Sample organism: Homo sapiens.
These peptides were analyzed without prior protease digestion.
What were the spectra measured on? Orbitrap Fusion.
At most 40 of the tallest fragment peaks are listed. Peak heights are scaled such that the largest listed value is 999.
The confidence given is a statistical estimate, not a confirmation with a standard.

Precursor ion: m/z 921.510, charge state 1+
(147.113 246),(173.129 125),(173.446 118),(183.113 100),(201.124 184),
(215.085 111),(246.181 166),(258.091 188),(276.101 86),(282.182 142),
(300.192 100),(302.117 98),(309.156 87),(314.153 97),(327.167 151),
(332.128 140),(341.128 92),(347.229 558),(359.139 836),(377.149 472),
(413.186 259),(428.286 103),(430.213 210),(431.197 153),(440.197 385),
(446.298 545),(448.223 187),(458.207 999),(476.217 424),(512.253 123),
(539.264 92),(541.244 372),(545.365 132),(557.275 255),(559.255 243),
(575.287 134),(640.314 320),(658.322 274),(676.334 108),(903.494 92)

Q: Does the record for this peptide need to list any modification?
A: Negative.

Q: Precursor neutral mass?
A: 920.503 Da, calculated as (m/z − 1.00728) × 1.

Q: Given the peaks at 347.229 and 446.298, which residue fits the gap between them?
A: It works out to 99.069, which fits valine (V) (residue mass 99.068).

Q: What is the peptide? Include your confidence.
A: GSMTVVTVK [99%]

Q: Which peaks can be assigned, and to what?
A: 147.113: y1; 173.129: int TV-CO; 183.113: int TV-H2O; 201.124: int TV; 246.181: y2; 276.101: b3; 282.182: int TVV-H2O; 300.192: int TVV; 347.229: y3; 359.139: b4-H2O; 377.149: b4; 428.286: y4-H2O; 446.298: y4; 448.223: a5; 458.207: b5-H2O; 476.217: b5; 545.365: y5; 557.275: b6-H2O; 575.287: b6; 658.322: b7-H2O; 676.334: b7; 903.494: parent-H2O

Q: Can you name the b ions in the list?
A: b3, b4, b5, b6 and b7.

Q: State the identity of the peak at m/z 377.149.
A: The peak at m/z 377.149 is assigned to b4, which represents the first 4 residues (GSMT), charge 1+.

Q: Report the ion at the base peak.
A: The peak at m/z 458.207 comes from b5-H2O, that is, the first 5 residues (GSMTV), charge 1+ after loss of water.